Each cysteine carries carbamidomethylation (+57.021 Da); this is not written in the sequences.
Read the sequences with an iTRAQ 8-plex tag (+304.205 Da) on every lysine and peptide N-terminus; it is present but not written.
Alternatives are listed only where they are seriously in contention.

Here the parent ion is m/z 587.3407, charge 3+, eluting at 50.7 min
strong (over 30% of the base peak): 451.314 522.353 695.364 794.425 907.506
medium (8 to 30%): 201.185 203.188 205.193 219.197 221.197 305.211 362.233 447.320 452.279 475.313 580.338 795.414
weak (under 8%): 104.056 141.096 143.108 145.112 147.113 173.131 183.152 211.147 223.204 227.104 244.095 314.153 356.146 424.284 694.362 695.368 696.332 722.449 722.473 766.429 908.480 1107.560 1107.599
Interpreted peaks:
mz,ion
451.314,y1
522.353,y2
722.473,y4
452.279,b1
580.338,b2
695.368,b3
794.425,b4
907.506,b5
1107.599,b7-H2O
424.284,a1
305.211,intact tag
Suggested sequence: FQDVLMSLAK, probability 0.99
PTMs: only the fixed ones
Molecular formula: C66[13C]14H134N18[15N]2O21S
Calculated monoisotopic mass: 1759.0164 Da
Precursor mass error: -9.1 ppm
Share of listed intensity explained: 44%
Backbone bonds with an ion: 8 of 9
Taxon: Felis catus
Precursor neutral mass: 1759.000 Da
Stretches of unproven order: S7-L8

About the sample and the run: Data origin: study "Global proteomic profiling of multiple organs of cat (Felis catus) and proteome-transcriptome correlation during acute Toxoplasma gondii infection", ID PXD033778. The sample material stems from Felis catus. Conditions of this sample: time: 7 days post-infection. The digest was prepared with trypsin. What were the spectra measured on? TripleTOF 5600.